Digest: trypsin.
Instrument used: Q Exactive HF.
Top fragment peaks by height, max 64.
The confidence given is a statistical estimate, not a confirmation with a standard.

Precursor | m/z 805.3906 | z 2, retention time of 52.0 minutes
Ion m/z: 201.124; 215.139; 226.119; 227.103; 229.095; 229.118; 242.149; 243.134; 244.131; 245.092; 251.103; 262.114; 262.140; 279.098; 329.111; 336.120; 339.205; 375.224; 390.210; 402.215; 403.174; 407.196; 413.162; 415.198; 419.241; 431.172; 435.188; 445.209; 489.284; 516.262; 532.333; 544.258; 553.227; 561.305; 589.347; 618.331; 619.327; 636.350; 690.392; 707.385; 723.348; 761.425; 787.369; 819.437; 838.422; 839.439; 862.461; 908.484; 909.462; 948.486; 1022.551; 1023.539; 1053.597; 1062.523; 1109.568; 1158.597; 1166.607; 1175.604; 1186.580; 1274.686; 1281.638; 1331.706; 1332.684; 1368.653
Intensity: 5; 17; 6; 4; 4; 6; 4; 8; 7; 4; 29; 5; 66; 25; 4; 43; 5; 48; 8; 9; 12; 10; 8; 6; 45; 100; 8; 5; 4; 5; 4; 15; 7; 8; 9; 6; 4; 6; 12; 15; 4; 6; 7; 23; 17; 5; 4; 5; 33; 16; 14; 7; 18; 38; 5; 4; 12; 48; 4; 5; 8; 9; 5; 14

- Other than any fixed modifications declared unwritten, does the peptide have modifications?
  None to report.

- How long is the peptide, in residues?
  14 amino acid residues.

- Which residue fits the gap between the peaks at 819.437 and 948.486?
  For a gap of 129.049, the match is glutamate (E), with residue mass 129.043.

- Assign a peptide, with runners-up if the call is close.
  * DYGVLNEETGIPFR [0.90]

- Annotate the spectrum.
  251.103 -> a2, 279.098 -> b2, 336.120 -> b3, 402.215 -> y3-NH3, 407.196 -> a4, 419.241 -> y3, 435.188 -> b4, 532.333 -> y4, 589.347 -> y5, 690.392 -> y6, 819.437 -> y7, 948.486 -> y8, 1062.523 -> y9, 1175.604 -> y10, 1274.686 -> y11, 1331.706 -> y12

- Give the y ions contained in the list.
  y3, y4, y5, y6, y7, y8, y9, y10, y11 and y12.